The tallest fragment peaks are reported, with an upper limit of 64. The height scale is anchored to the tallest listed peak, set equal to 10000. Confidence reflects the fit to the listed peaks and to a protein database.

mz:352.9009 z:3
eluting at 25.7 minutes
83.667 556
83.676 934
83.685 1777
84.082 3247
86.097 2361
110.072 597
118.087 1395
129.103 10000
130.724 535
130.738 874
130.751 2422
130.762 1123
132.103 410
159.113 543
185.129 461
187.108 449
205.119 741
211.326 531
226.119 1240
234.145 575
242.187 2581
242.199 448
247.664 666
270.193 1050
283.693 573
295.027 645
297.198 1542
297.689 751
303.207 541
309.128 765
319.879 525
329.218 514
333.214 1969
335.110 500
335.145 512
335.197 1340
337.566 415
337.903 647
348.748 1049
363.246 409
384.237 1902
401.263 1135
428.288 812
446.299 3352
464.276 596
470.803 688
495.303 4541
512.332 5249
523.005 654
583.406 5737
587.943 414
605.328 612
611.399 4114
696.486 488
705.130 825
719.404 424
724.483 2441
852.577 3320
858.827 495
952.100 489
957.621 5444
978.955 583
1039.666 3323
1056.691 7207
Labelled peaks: {"118.087": "y1", "205.119": "y2", "333.214": "y3", "446.299": "y4", "270.193": "b2", "384.237": "b3", "512.332": "b4", "611.399": "b5", "724.483": "b6", "852.577": "b7", "187.108": "y2-H2O", "428.288": "y4-H2O", "495.303": "b4-NH3", "247.664": "b4-H2O++", "297.198": "b5-H2O++", "297.689": "b5-NH3++", "242.199": "a2", "583.406": "a5", "696.486": "a6", "1056.691": "p", "329.218": "IKS internal", "84.082": "K-NH3 immonium", "86.097": "L/I immonium"}
Top hit: RLNKVIKSV
Estimated confidence: secure, 99%
Chemical formula: C47H89N15O12
Theoretical neutral mass: 1055.6815 Da
Bond coverage: 7 of 8
Precursor neutral mass: 1055.681 Da

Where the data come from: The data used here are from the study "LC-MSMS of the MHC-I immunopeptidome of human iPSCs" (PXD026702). The sample was prepared from Homo sapiens. Recorded for this sample: strain: hiPSC22; material: cells; treatment: interferon gamma; dose: 40 ng/mL; time: 72 hours; extract: MHC class I immunoprecipitation (W6/32). Was there a digestion step? No, the peptides were measured without protease treatment. Acquired on Q Exactive HF.